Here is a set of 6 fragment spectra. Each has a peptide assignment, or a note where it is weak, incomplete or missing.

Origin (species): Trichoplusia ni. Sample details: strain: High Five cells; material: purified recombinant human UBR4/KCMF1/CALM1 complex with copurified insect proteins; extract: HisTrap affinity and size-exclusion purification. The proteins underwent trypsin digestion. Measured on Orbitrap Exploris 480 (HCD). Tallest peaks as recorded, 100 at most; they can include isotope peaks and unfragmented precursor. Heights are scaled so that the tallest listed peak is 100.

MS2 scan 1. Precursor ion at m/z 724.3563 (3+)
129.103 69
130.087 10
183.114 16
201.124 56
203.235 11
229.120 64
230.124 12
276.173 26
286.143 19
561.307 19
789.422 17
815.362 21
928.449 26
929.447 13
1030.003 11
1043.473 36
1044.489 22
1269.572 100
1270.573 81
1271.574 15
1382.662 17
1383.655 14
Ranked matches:
1) IDLGDFKLPEN[Deamidated]LNDEYFK (90%)
Calculated mass: 2170.0470 Da | Neutral mass: 2170.047 Da
Annotated peaks:
y1-H2O 129.10
y1-NH3 130.09
a2 201.12
b2 229.12
b2 iso1 230.12
y2-H2O 276.17
internal DLG 286.14
b7 789.42
y6 815.36
y7 928.45
y7 iso1 929.45
y8 1043.47
y10 1269.57
y10 iso1 1270.57
y10 iso2 1271.57
y11 1382.66
y11 iso1 1383.66

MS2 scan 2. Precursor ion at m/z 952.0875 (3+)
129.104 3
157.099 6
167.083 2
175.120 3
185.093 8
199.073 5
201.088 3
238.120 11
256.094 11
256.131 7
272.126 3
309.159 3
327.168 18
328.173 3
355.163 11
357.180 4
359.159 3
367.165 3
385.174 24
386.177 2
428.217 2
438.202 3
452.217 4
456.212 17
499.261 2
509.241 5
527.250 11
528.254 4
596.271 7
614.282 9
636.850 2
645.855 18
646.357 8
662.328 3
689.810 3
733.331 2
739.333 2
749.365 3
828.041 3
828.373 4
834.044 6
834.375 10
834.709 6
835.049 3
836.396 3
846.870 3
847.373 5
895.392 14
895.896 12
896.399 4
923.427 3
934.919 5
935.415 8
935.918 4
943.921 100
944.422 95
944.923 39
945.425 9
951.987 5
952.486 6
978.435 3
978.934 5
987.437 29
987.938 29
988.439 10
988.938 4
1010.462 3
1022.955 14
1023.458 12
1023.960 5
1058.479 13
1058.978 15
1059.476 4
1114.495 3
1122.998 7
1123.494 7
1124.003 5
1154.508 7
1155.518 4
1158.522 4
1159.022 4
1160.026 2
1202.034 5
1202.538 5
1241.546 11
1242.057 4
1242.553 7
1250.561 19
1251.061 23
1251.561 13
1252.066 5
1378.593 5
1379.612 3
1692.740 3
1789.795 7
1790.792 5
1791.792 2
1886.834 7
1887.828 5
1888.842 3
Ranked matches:
1) TN[Ammonia-loss]GVPSAEAASPPGGAEHSGSSSSSGGSASGAR (75%)
2) something unlisted (25%)
Neutral mass: 2853.241 Da
Annotated peaks:
internal GV-CO 129.10
internal GV 157.10
internal PS-H2O 167.08
y1 175.12
internal PS 185.09
b2 199.07
internal AE 201.09
internal PSA-H2O 238.12
b3 256.09
internal PSA 256.13
internal AEA 272.13
internal PPGG 309.16
a4 327.17
a4 iso1 328.17
b4 355.16
internal SAEA 359.16
internal PSAE 385.17
internal PSAE iso1 386.18
b5 452.22
internal PSAEA 456.21
internal PPGGAE 509.24
internal PSAEAA 527.25
internal PSAEAA iso1 528.25
y8 662.33
y16 2+ 689.81
b8 739.33
y9 749.37
y10 836.40
y20 2+ 846.87
y20 2+ iso1 847.37
y21 2+ 895.39
y21 2+ iso1 895.90
y21 2+ iso2 896.40
y11 923.43
y22-H2O 2+ 934.92
y22-NH3 2+ 935.42
y22-NH3 2+ iso1 935.92
y22 2+ 943.92
y22 2+ iso1 944.42
y22 2+ iso2 944.92
y22 2+ iso3 945.43
y23-H2O 2+ 978.44
y23-NH3 2+ 978.93
y23 2+ 987.44
y23 2+ iso1 987.94
y23 2+ iso2 988.44
y23 2+ iso3 988.94
y12 1010.46
y24 2+ 1022.96
y24 2+ iso1 1023.46
y24 2+ iso2 1023.96
y25 2+ 1058.48
y25 2+ iso1 1058.98
y25 2+ iso2 1059.48
y26-NH3 2+ 1114.50
y26 2+ 1123.00
y26 2+ iso1 1123.49
y26 2+ iso2 1124.00
y14 1154.51
y14 iso1 1155.52
y27 2+ 1158.52
y27 2+ iso1 1159.02
y28 2+ 1202.03
y28 2+ iso1 1202.54
y15 1241.55
y15 iso1 1242.55
y29 2+ 1250.56
y29 2+ iso1 1251.06
y29 2+ iso2 1251.56
y29 2+ iso3 1252.07
y16 1378.59
y20 1692.74
y21 1789.80
y21 iso1 1790.79
y21 iso2 1791.79
y22 1886.83
y22 iso1 1887.83
y22 iso2 1888.84

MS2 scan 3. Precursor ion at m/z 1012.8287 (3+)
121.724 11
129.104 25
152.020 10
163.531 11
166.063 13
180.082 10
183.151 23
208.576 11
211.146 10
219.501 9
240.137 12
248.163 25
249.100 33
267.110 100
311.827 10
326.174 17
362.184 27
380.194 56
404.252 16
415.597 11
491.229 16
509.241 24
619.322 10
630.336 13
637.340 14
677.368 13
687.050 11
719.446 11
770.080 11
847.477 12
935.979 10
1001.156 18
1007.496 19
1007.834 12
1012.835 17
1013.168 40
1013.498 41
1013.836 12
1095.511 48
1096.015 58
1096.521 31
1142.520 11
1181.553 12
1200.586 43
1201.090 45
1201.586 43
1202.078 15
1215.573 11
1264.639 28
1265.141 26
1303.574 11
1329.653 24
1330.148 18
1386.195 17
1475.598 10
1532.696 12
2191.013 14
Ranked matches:
1) EHLEKPIPIDSVFTQDEMIDC[Carbamidomethyl]IGVTK and a sodium ion in place of a proton (+21.982 Da), position not fixed by the fragments (40%)
2) something unlisted (60%)
Neutral mass: 3035.464 Da
Annotated peaks:
y1-H2O 129.10
internal PI-CO 183.15
internal PI 211.15
y2 248.16
b2-H2O 249.10
b2 267.11
internal PID 326.17
b3-H2O 362.18
b3 380.19
y4 404.25
b4-H2O 491.23
b4 509.24
b5-H2O 619.32
b11 2+ 630.34
b5 637.34
y6 677.37
b7 847.48
precursor 3+ 1012.84
precursor 3+ iso1 1013.17
precursor 3+ iso2 1013.50
precursor 3+ iso3 1013.84
y19 2+ 1095.51
y19 2+ iso1 1096.02
y19 2+ iso2 1096.52
y21 2+ 1200.59
y21 2+ iso1 1201.09
y21 2+ iso2 1201.59
y21 2+ iso3 1202.08
y22 2+ 1264.64
y22 2+ iso1 1265.14

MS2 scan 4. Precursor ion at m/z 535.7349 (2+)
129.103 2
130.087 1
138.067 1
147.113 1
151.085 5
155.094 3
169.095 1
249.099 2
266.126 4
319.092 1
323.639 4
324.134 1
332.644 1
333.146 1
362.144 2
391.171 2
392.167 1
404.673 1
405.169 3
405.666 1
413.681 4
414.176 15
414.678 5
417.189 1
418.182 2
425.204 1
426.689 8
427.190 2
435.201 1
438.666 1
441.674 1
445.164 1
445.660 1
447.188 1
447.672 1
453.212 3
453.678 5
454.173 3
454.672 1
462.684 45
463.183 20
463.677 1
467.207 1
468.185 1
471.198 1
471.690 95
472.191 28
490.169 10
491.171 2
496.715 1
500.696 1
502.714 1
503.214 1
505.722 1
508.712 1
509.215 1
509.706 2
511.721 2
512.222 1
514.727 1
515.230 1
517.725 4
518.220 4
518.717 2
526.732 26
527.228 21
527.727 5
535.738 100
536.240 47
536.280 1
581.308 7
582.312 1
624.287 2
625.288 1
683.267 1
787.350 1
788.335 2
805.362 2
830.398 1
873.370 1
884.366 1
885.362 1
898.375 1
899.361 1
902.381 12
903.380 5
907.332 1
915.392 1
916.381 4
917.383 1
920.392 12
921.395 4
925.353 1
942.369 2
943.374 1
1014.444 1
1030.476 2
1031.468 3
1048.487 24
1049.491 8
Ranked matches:
1) HQSDRYDK + a sodium ion in place of a proton (+21.982 Da) (site open) (90%)
Neutral mass: 1069.455 Da
Annotated peaks:
y1-H2O 129.10
y1-NH3 130.09
y1 147.11
b2-NH3 249.10
b2 266.13
b5 2+ 323.64
b6 2+ 405.17
y3 425.20
internal RYD 435.20
b7-H2O 2+ 453.68
b7-NH3 2+ 454.17
b7-NH3 2+ iso1 454.67
b7 2+ 462.68
b7 2+ iso1 463.18
y7 2+ 467.21
b4 490.17
b4 iso1 491.17
precursor-H2O 2+ 526.73
precursor-H2O 2+ iso1 527.23
precursor-H2O 2+ iso2 527.73
precursor 2+ 535.74
precursor 2+ iso1 536.24
y4 581.31
y4 iso1 582.31
b7-NH3 907.33
y7-H2O 915.39
y7-NH3 916.38
y7-NH3 iso1 917.38

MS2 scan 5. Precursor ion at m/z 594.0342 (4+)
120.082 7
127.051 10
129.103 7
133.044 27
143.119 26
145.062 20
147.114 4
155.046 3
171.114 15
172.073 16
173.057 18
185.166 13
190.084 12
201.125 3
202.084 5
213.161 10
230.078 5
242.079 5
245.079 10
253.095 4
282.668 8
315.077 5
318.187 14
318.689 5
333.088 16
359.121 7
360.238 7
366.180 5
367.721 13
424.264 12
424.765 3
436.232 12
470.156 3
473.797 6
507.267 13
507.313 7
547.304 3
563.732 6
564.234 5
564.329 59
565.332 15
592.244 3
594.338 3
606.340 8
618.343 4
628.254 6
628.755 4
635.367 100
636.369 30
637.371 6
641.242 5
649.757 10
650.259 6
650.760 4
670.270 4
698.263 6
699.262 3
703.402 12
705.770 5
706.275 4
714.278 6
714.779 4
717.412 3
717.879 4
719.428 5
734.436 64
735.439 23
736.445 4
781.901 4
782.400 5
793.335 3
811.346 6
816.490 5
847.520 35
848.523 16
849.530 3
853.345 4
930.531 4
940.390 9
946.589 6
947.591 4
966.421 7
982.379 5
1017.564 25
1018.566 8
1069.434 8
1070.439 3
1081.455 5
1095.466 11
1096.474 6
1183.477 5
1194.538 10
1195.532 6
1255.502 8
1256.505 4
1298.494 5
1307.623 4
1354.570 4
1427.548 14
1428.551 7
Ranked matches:
1) DGC[Carbamidomethyl]LN[Deamidated]HIEENDEVLVAGFGRK (95%)
Calculated mass: 2372.1067 Da | Neutral mass: 2372.108 Da
Annotated peaks:
Imm-F 120.08
y1-H2O 129.10
Imm-C(cam) 133.04
internal VA-CO 143.12
a2 145.06
y1 147.11
b2-H2O 155.05
internal VA 171.11
b2 173.06
internal VL-CO 185.17
internal ND-CO 202.08
internal VL 213.16
internal ND 230.08
internal DE 245.08
internal N[Deamidated]H 253.10
y5 2+ 282.67
b3-H2O 315.08
y6 2+ 318.19
y6 2+ iso1 318.69
b3 333.09
internal END 359.12
y3 360.24
internal LN[Deamidated]H 366.18
y7 2+ 367.72
y8 2+ 424.26
y8 2+ iso1 424.77
y9 2+ 473.80
y4 507.31
y5-NH3 547.30
y5 564.33
y5 iso1 565.33
b10 2+ 592.24
y6-NH3 618.34
y6 635.37
y6 iso1 636.37
y6 iso2 637.37
b11-NH3 2+ 641.24
b11 2+ 649.76
b11 2+ iso1 650.26
b11 2+ iso2 650.76
a6 670.27
b6 698.26
b6 iso1 699.26
b12-NH3 2+ 705.77
b12-NH3 2+ iso1 706.28
b12 2+ 714.28
b12 2+ iso1 714.78
y7-NH3 717.41
y7 734.44
y7 iso1 735.44
y7 iso2 736.45
y14 2+ 781.90
y14 2+ iso1 782.40
b7-H2O 793.34
b7 811.35
y8 847.52
y8 iso1 848.52
y8 iso2 849.53
b8 940.39
y9 946.59
y9 iso1 947.59
b9 1069.43
b9 iso1 1070.44
b10 1183.48
b11 1298.49
b12 1427.55
b12 iso1 1428.55

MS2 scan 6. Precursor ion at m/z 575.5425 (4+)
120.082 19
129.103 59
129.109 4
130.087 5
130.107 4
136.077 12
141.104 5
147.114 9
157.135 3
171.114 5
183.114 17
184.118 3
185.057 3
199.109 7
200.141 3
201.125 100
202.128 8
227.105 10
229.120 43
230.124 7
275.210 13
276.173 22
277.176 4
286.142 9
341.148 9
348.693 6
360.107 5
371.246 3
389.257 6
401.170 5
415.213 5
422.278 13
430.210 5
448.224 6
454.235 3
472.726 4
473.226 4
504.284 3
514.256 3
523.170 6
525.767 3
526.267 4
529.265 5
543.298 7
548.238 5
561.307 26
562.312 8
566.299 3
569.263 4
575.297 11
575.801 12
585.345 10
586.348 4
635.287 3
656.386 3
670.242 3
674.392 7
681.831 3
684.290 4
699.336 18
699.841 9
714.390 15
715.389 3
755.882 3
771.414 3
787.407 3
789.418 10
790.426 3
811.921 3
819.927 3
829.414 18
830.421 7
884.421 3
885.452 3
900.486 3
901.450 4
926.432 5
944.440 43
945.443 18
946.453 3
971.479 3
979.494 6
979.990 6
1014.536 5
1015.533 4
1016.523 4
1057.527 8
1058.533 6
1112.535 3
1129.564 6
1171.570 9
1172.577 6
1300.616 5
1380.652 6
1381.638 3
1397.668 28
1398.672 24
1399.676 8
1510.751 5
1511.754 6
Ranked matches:
1) IDLGDFKLPENLN[Deamidated]DEYFKK (99%)
Calculated mass: 2298.1420 Da | Neutral mass: 2298.141 Da
Annotated peaks:
Imm-F 120.08
y1-H2O 129.10
y1-NH3 130.09
y1-H2O iso1 130.11
Imm-Y 136.08
y1 147.11
internal LG 171.11
internal PE-CO 199.11
a2 201.13
a2 iso1 202.13
internal PE 227.11
b2 229.12
b2 iso1 230.12
y2 275.21
internal FK 276.17
internal FK iso1 277.18
internal DLG 286.14
internal PEN 341.15
y5-H2O 2+ 348.69
internal N[Deamidated]DE 360.11
internal FKL 389.26
internal DLGD 401.17
y6 2+ 415.21
y3 422.28
internal GDFK 448.22
internal LPEN 454.24
y7 2+ 472.73
y7 2+ iso1 473.23
internal DFKL 504.28
b5 514.26
internal N[Deamidated]DEY 523.17
y8 2+ 529.27
internal PENLN[Deamidated] 569.26
y4 585.35
y4 iso1 586.35
internal PENLN[Deamidated]D 684.29
y11 2+ 699.34
y11 2+ iso1 699.84
y5 714.39
y5 iso1 715.39
y12 2+ 755.88
b7-H2O 771.41
b7 789.42
b7 iso1 790.43
y13 2+ 819.93
y6 829.41
y6 iso1 830.42
y7-H2O 926.43
y7 944.44
y7 iso1 945.44
y7 iso2 946.45
y16 2+ 979.49
y16 2+ iso1 979.99
y8 1057.53
y8 iso1 1058.53
y9 1171.57
y9 iso1 1172.58
y10 1300.62
y11-NH3 1380.65
y11 1397.67
y11 iso1 1398.67
y11 iso2 1399.68
y12 1510.75
y12 iso1 1511.75